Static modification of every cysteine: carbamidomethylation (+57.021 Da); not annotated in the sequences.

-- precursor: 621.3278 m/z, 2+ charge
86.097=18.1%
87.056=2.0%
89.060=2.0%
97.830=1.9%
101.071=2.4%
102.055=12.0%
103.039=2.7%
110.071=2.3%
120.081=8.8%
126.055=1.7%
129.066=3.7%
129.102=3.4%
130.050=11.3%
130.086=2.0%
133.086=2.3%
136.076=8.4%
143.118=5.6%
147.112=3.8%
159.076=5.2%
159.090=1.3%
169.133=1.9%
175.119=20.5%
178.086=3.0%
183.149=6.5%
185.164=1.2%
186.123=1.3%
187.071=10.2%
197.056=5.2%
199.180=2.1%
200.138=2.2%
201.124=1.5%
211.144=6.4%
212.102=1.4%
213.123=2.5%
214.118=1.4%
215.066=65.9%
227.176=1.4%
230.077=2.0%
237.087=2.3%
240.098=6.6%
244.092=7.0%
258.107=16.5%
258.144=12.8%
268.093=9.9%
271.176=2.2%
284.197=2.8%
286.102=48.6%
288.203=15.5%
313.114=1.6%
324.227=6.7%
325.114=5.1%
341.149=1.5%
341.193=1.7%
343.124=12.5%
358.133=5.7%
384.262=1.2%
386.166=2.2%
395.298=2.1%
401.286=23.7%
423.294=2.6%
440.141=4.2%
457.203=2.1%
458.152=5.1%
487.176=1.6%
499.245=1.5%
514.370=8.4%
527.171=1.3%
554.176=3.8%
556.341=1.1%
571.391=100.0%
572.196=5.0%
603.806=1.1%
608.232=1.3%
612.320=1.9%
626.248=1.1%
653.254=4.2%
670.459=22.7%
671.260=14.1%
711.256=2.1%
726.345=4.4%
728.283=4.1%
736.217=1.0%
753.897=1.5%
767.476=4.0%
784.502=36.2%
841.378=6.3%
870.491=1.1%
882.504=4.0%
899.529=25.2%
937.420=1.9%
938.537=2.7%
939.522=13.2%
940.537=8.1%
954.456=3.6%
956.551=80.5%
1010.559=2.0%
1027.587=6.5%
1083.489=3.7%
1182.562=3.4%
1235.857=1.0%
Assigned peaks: 175.119 (y1); 288.203 (y2); 401.286 (y3); 514.370 (y4); 571.391 (y5); 670.459 (y6); 784.502 (y7); 899.529 (y8); 956.551 (y9); 1027.587 (y10); 215.066 (b2); 286.102 (b3); 343.124 (b4); 458.152 (b5); 572.196 (b6); 671.260 (b7); 728.283 (b8); 954.456 (b10); 271.176 (y2-NH3); 384.262 (y3-NH3); 767.476 (y7-NH3); 882.504 (y8-NH3); 938.537 (y9-H2O); 939.522 (y9-NH3); 1010.559 (y10-NH3); 197.056 (b2-H2O); 268.093 (b3-H2O); 325.114 (b4-H2O); 440.141 (b5-H2O); 653.254 (b7-H2O); 711.256 (b8-NH3); 937.420 (b10-NH3); 187.071 (a2); 258.107 (a3); 612.320 (precursor-H2O^2+); 101.071 (internal AG-CO); 129.066 (internal AG); 186.123 (internal NV-CO); 199.180 (internal LL-CO); 214.118 (internal NV); 227.176 (internal LL); 230.077 (internal DN); 244.092 (internal AGD); 284.197 (internal GLL); 358.133 (internal AGDN); 386.166 (internal GDNV); 86.097 (imm(L/I)); 87.056 (imm(N)); 102.055 (imm(E))
Suggested sequence: [Formyl]-GEAGDNVGLLLR, probability 85%
PTMs: formylation on the N-terminus
Intensity explained: 79%
From protein: Elongation factor Tu (tuf, A5FIJ9)
Location: 270-281
Measured neutral mass: 1240.641 Da

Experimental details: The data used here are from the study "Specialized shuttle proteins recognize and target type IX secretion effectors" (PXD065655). The sample was prepared from Flavobacterium johnsoniae. Sample conditions: strain: CJ1827 (streptomycin-resistant derivative of ATCC 17061); material: cell lysate; medium: Casitone Yeast Extract (CYE); extract: anti-GFP co-immunoprecipitation after DSSO cross-linking. The enzyme used for digestion was trypsin. MS used: Q Exactive Plus. The software merged each recognised isotope cluster into one peak at charge 1.